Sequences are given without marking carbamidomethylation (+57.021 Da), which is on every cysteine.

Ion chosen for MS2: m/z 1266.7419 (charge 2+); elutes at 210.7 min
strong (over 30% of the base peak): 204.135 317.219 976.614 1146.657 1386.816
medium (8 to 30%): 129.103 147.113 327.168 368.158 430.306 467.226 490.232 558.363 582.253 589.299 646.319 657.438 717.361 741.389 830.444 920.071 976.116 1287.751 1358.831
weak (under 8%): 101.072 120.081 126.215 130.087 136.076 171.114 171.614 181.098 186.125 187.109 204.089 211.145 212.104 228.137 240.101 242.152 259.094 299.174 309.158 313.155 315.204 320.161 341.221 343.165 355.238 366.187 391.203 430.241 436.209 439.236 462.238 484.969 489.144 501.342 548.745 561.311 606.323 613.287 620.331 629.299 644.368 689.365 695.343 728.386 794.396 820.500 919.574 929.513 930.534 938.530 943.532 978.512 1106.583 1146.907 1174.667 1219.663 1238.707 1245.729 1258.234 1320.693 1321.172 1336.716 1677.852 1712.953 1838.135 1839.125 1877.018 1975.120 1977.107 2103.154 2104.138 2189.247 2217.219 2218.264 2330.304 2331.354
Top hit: [Gln->pyro-Glu]-QQQVDIPLRLLVPTQYVGAIIGK (prob. 0.99)
Elemental formula: C117H194N30O32; Error: +8.6 ppm; Intensity explained: 77%; Backbone bonds with an ion: 16 of 22; Protein match: Insulin-like growth factor 2 mRNA-binding protein 1 (IGF2BP1, Q9NZI8); Taxon: Homo sapiens; Measured neutral mass: 2531.469 Da
What each peak is:
ion	m/z
b12	1386.816
y18^2+ isotope	976.614
y11	1146.657
y3	317.219
y2	204.135
y18^2+	976.116
y6	558.363
b5	582.253
b11	1287.751
b3	368.158
int. PTQY	490.232
int. PTQ	327.168
y4	430.306
b4	467.226
y1-18	129.103
int. PTQYV	589.299
y17^2+ isotope	920.071
int. PTQYVG	646.319
y13	1358.831
y1	147.113
y7	657.438
b17	1975.120
b6	695.343
y12	1245.729
int. PTQ-18	309.158
precursor-17^2+	1258.234
y17^2+	919.574
y5	501.342
int. GAI	242.152
b10	1174.667
b16^2+	938.530
y8	820.500
imm. Y	136.076
b16-18^2+	929.513
y2-18	186.125
y1-17	130.087
int. QV	228.137
b19	2103.154
y17	1838.135
imm. Q	101.072
int. QVD	343.165
int. YVG	320.161
a4	439.236
b11^2+	644.368
int. GAII	355.238
b2	240.101
a2	212.104
int. VGAI	341.221
y2-17	187.109
int. IP	211.145
int. IG	171.114

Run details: The specimen is from Homo sapiens. The sample: method: Q Exactive, LC-MS/MS. The protein sample was treated with trypsin for digestion. Precursor fragmentation: HCD.